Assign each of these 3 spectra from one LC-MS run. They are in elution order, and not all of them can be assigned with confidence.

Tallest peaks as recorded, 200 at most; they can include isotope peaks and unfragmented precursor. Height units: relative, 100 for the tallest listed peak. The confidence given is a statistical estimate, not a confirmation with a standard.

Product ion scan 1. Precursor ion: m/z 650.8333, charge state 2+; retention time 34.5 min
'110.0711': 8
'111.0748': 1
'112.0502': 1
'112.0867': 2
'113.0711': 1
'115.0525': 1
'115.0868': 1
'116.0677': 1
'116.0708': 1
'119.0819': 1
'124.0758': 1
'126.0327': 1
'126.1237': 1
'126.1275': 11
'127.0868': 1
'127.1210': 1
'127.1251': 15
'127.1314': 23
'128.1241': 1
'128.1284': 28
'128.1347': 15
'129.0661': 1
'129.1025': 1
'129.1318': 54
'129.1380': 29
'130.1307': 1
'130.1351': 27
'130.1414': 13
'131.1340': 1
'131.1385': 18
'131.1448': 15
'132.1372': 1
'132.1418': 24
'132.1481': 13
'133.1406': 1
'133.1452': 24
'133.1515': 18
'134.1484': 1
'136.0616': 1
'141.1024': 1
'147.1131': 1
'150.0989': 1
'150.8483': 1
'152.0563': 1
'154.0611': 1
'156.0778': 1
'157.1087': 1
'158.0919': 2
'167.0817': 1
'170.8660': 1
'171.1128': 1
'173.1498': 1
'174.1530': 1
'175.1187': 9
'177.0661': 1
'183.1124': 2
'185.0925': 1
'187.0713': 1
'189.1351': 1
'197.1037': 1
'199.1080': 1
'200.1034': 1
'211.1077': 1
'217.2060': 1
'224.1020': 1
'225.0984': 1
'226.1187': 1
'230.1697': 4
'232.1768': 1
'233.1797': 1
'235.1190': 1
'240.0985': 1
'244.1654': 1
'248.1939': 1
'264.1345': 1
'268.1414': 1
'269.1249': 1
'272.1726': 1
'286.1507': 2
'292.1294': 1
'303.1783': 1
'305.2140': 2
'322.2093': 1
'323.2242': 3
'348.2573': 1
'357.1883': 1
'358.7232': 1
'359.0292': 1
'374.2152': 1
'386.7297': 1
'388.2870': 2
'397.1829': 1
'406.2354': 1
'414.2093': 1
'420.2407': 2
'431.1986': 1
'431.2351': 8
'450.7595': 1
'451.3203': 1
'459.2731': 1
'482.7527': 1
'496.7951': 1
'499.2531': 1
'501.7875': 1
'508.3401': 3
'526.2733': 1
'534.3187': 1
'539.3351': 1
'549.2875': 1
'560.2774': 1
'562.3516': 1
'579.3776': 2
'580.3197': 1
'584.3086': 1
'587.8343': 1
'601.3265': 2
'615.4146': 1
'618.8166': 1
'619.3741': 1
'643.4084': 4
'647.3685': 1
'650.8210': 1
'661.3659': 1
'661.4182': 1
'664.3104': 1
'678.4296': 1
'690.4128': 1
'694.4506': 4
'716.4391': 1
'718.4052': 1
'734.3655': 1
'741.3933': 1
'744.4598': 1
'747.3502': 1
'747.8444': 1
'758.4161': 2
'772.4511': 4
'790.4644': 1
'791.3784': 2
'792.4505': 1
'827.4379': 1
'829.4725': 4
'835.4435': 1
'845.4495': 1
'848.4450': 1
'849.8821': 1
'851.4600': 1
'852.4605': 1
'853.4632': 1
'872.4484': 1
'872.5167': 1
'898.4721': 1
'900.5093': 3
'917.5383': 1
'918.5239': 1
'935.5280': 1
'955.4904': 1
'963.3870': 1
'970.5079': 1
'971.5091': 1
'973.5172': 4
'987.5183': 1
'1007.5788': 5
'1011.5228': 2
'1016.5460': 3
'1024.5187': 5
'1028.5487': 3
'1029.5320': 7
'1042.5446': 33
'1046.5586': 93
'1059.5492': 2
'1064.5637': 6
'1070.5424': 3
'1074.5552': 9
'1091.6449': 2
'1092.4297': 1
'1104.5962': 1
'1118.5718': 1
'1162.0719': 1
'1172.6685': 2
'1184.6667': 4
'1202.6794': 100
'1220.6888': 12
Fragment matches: 112.0867 = Imm-R-NH3, 126.1237 = reporter ion, 126.1275 = reporter ion, 127.1210 = reporter ion, 127.1251 = reporter ion, 127.1314 = reporter ion, 128.1241 = reporter ion, 128.1284 = reporter ion, 128.1347 = reporter ion, 129.1318 = reporter ion, 129.1380 = reporter ion, 130.1307 = reporter ion, 130.1351 = reporter ion, 130.1414 = reporter ion, 131.1340 = reporter ion, 131.1385 = reporter ion, 131.1448 = reporter ion, 132.1372 = reporter ion, 132.1418 = reporter ion, 132.1481 = reporter ion, 133.1406 = reporter ion, 133.1452 = reporter ion, 133.1515 = reporter ion, 134.1484 = reporter ion, 157.1087 = y1-H2O, 158.0919 = y1-NH3, 175.1187 = y1, 211.1077 = b2-H3PO4, 286.1507 = y2-NH3, 303.1783 = y2, 305.2140 = intact tag, 357.1883 = y3-NH3, 374.2152 = y3, 386.7297 = b4-H3PO4^2, 414.2093 = y4-NH3, 431.2351 = y4, 450.7595 = b6-H3PO4^2, 496.7951 = y6^2, 560.2774 = y5, 643.4084 = b3-H3PO4, 741.3933 = b3, 772.4511 = b4-H3PO4, 829.4725 = b5-H3PO4, 900.5093 = b6-H3PO4, 1091.6449 = y7
Interpretation: (ac)-S(ph)VK(tmtpro)EGAQR (90%)
Error: +0.9 ppm
Share of listed intensity explained: 50%
Bonds covered: 7 of 7
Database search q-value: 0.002
Neutral mass: 1299.652 Da

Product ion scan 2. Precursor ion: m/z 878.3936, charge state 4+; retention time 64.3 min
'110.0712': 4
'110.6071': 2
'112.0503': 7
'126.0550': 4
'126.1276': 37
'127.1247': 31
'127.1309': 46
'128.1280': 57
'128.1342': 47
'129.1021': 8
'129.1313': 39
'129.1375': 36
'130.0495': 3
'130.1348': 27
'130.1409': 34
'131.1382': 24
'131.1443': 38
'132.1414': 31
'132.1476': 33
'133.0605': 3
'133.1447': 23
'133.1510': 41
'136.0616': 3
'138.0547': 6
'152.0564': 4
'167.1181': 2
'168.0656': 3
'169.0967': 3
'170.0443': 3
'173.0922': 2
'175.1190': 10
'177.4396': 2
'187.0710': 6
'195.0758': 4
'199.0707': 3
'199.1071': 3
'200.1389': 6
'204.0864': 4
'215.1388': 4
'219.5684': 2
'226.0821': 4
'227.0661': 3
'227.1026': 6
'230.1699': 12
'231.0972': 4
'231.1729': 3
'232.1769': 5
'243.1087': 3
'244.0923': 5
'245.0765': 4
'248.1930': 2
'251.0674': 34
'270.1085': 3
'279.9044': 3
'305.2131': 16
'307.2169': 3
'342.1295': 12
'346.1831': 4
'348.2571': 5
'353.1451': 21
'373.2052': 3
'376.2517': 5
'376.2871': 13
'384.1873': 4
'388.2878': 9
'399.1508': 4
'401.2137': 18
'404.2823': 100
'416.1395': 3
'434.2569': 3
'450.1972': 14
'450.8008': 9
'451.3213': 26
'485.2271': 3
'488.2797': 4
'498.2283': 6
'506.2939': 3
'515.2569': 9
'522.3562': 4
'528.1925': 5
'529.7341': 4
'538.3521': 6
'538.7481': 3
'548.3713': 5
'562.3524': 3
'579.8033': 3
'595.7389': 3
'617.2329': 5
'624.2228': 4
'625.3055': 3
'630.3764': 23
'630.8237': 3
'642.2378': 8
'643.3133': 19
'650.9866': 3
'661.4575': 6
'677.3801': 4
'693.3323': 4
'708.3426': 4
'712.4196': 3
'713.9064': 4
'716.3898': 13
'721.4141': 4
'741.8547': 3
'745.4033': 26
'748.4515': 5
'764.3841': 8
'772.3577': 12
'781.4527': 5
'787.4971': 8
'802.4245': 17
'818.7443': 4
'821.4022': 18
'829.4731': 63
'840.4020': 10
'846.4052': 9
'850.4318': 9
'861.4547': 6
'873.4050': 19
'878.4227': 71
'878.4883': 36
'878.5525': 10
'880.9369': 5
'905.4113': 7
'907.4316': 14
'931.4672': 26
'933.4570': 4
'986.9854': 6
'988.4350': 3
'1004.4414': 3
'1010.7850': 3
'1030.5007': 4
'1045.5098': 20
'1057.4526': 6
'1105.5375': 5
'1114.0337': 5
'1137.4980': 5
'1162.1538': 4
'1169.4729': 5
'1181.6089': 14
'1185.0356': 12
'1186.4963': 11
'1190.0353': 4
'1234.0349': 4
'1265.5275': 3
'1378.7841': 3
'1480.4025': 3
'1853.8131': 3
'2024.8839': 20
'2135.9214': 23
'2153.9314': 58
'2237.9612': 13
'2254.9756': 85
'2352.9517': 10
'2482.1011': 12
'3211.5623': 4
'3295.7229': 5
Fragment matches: 126.1276 = reporter ion, 127.1247 = reporter ion, 127.1309 = reporter ion, 128.1280 = reporter ion, 128.1342 = reporter ion, 129.1313 = reporter ion, 129.1375 = reporter ion, 130.1348 = reporter ion, 130.1409 = reporter ion, 131.1382 = reporter ion, 131.1443 = reporter ion, 132.1414 = reporter ion, 132.1476 = reporter ion, 133.1447 = reporter ion, 133.1510 = reporter ion, 175.1190 = y1, 187.0710 = internal-GE, 199.1071 = internal-PE-CO, 215.1388 = internal-LT, 226.0821 = internal-EN-H2O, 227.0661 = internal-ED-H2O, 227.1026 = internal-PE, 231.0972 = internal-TE, 243.1087 = internal-QN, 244.0923 = internal-EN, 245.0765 = internal-ED, 305.2131 = intact tag, 342.1295 = internal-PED, 376.2871 = a1, 384.1873 = y3-NH3, 399.1508 = internal-PEDG, 401.2137 = y3, 404.2823 = b1, 416.1395 = internal-DGEN, 498.2283 = y4-NH3, 515.2569 = y4, 528.1925 = internal-PEDGE, 625.3055 = y5-H2O, 630.3764 = b3, 642.2378 = internal-PEDGEN, 643.3133 = y5, 745.4033 = b4, 772.3577 = y6, 802.4245 = b5, 873.4050 = y7, 880.9369 = b13^2, 931.4672 = b6, 988.4350 = y8, 1045.5098 = b7, 1057.4526 = y9-H3PO4, 1105.5375 = b18-NH3^2, 1114.0337 = b18^2, 1186.4963 = y10-H3PO4, 2024.8839 = y18-H3PO4, 2153.9314 = y19-H3PO4, 2254.9756 = y20-H3PO4, 2352.9517 = y20, 2482.1011 = y22-H3PO4
Interpretation: (tmtpro)-VPEDGENLTESERPNPSAES(ph)DTEQNPER (95%)
Error: +1.7 ppm
Share of listed intensity explained: 61%
Bonds covered: 16 of 27
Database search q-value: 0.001
Neutral mass: 3509.545 Da

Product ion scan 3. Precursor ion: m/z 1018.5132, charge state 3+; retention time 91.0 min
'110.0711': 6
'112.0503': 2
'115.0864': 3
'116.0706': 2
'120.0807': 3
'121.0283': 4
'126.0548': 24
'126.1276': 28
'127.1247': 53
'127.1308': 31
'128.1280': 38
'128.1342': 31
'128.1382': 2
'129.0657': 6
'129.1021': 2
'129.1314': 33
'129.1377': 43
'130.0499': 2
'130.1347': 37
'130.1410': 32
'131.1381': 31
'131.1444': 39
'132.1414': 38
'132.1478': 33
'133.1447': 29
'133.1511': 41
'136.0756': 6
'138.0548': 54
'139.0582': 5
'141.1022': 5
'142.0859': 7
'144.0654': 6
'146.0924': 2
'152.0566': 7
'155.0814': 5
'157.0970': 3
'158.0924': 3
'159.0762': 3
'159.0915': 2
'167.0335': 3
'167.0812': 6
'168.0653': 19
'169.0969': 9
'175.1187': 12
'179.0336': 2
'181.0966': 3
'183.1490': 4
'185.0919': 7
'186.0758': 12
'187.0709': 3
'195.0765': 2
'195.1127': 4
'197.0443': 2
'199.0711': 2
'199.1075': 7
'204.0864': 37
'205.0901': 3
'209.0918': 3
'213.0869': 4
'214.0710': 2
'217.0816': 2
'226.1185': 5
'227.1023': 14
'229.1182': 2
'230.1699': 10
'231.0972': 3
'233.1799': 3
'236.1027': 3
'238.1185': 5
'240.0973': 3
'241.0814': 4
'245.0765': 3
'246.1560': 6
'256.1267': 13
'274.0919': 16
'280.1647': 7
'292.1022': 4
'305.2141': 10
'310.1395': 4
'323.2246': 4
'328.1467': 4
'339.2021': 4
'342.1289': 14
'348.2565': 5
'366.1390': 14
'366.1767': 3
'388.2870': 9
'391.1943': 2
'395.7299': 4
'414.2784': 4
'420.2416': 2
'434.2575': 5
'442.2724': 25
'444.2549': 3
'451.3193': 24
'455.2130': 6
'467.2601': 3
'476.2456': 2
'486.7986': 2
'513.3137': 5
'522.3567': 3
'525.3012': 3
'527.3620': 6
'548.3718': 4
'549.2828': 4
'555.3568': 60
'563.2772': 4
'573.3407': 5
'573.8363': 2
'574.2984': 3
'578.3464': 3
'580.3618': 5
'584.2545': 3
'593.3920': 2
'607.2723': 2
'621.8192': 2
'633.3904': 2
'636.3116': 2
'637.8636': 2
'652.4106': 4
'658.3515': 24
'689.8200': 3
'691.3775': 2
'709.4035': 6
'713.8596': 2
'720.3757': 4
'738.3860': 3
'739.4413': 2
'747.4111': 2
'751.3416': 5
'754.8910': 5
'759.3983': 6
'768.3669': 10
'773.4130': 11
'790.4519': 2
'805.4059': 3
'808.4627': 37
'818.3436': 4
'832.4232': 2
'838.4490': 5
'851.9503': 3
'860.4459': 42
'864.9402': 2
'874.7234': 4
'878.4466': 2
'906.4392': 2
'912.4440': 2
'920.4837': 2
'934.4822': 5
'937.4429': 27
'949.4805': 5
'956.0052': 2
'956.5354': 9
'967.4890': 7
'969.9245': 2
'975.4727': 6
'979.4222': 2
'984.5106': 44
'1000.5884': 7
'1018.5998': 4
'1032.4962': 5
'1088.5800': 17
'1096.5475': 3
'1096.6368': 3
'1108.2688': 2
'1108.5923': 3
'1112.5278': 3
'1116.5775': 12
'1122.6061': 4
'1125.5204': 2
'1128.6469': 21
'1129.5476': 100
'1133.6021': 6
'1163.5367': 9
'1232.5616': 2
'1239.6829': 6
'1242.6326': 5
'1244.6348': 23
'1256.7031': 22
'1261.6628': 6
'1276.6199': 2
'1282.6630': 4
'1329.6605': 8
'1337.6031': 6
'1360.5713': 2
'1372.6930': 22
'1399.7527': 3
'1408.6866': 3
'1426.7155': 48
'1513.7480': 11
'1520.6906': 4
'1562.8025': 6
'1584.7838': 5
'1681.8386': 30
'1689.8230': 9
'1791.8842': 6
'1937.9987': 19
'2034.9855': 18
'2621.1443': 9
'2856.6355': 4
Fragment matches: 110.0711 = Imm-H, 126.1276 = reporter ion, 127.1247 = reporter ion, 127.1308 = reporter ion, 128.1280 = reporter ion, 128.1342 = reporter ion, 128.1382 = reporter ion, 129.1314 = reporter ion, 129.1377 = reporter ion, 130.1347 = reporter ion, 130.1410 = reporter ion, 131.1381 = reporter ion, 131.1444 = reporter ion, 132.1414 = reporter ion, 132.1478 = reporter ion, 133.1447 = reporter ion, 133.1511 = reporter ion, 141.1022 = internal-PA-CO, 155.0814 = internal-PG, 157.0970 = internal-PS-CO, 158.0924 = y1-NH3, 159.0762 = internal-AS, 167.0812 = internal-PS-H2O, 169.0969 = internal-PA, 175.1187 = y1, 185.0919 = internal-PS, 213.0869 = internal-TE-H2O, 226.1185 = internal-QP, 231.0972 = internal-TE, 238.1185 = internal-PAS-H2O, 246.1560 = y2, 256.1267 = internal-PAS, 305.2141 = intact tag, 339.2021 = internal-PLQ, 414.2784 = a1, 442.2724 = b1, 467.2601 = internal-PLQQ, 476.2456 = y4, 527.3620 = a2, 555.3568 = b2, 563.2772 = y5, 621.8192 = y12^2, 637.8636 = b9-H3PO4^2, 652.4106 = b3, 658.3515 = y6-H2O, 713.8596 = y14^2, 739.4413 = b4, 773.4130 = y7, 805.4059 = b12-H2O^2, 808.4627 = b5-H3PO4, 832.4232 = y17-H2O^2, 860.4459 = y8, 878.4466 = a5, 906.4392 = b5, 975.4727 = y9, 1032.4962 = y10, 1088.5800 = a7, 1112.5278 = y11-NH3, 1116.5775 = b7, 1129.5476 = y11, 1242.6326 = y12, 1244.6348 = b8, 1329.6605 = y13, 1372.6930 = b9, 1426.7155 = y14, 1513.7480 = y15, 1584.7838 = y16, 1681.8386 = y17, 1791.8842 = y18-H2O
Interpretation: (tmtpro)-HIPSS(ph)PLQQPASPSLPGDSPLSTEAR (80%) or (tmtpro)-HIPS(ph)SPLQQPASPSLPGDSPLSTEAR (20%)
Protein match: Supervillin (Svil, A0A8I6GFU3)
Residues: 316-341
Neutral mass: 3052.518 Da

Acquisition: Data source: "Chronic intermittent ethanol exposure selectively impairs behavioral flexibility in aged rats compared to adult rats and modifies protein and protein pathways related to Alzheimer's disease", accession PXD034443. The sample under study is from Rattus norvegicus. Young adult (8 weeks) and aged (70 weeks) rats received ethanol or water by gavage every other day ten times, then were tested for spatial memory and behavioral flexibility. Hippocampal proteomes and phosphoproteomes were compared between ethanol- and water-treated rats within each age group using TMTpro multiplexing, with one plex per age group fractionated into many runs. Enzyme: trypsin. The mass spectrometer used for acquisition was Q Exactive HF.